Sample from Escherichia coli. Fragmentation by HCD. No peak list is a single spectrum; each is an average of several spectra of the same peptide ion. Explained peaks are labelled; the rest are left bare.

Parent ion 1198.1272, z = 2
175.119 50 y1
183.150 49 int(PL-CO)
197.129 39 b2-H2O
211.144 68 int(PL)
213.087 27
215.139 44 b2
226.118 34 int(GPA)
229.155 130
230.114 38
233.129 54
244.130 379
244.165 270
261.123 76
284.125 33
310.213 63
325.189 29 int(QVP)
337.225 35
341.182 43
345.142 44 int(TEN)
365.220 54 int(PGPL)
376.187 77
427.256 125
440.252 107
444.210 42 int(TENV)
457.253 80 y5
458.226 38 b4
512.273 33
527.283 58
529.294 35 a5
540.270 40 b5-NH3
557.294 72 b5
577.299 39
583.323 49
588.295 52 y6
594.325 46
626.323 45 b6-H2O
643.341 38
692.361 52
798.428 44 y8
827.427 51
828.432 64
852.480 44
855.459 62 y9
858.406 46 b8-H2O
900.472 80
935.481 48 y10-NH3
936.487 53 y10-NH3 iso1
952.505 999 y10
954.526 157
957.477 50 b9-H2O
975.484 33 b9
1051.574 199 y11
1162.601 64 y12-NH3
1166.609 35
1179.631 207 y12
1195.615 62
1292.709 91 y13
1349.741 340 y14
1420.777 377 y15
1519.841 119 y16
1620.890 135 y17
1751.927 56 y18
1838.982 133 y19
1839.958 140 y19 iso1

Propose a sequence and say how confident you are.
LTENVSMTVAGLQVPGPLMGGPAR
Confidence: 99%
Close rivals: none

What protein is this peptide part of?
Cell division protein FtsP (ftsP, P26648), residues 95 to 118.

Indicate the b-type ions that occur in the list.
b2, b4, b5 and b9.

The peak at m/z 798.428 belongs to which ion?
m/z 798.428 represents y8, namely the last 8 residues (PLMGGPAR), charge 1+.